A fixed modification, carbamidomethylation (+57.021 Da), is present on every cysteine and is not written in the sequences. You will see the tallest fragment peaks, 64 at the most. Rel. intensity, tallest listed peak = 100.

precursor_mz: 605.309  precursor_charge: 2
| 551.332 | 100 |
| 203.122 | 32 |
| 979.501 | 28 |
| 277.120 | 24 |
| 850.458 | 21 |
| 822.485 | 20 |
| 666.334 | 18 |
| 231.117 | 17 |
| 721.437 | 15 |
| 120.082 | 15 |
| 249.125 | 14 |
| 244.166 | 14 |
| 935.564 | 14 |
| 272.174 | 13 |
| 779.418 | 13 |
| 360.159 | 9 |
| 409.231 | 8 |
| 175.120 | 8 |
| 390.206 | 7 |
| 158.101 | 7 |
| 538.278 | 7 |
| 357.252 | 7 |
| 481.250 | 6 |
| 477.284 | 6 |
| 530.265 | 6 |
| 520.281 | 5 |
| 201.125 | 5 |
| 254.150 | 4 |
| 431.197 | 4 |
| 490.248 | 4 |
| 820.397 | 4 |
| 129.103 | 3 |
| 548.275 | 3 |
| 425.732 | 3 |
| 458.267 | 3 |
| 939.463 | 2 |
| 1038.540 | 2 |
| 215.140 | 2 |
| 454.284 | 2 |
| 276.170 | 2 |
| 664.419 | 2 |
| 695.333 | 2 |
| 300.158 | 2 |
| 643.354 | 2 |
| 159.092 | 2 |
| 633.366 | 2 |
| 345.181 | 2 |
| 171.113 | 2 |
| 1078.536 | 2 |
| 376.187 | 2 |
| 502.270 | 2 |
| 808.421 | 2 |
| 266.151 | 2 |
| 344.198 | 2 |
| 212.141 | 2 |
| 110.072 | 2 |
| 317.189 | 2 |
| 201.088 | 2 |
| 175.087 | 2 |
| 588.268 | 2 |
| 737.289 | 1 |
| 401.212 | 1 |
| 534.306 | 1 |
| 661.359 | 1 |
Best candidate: MVEALQEHPR
Certainty: 99%
Lower-ranked matches: none
Modifications: none
Formula: C51H84N16O16S
Explained intensity: 39%
Protein: LLGL scribble cell polarity complex component 2 (LLGL2, Q6P1M3)
Location: 190-199
Protein's organism: Homo sapiens
Measured neutral mass: 1208.603 Da
Order not shown by the fragments: M1-V2
Peak annotations: y1 +R = 175.120, y2 +P = 272.174, y3 +H = 409.231, y4 +E = 538.278, y5 +Q = 666.334, y6 +L = 779.418, y6 2+ = 390.206, y7 +A = 850.458, y7 2+ = 425.732, y8 +E = 979.501, y8 2+ = 490.248, b2 +MV = 231.117, b3 +E = 360.159, b4 +A = 431.197, y8-H2O 2+ = 481.250, a2 = 203.122, internal VEA = 300.158, Imm-H = 110.072

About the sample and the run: Species sampled: Homo sapiens. Fragmentation | HCD.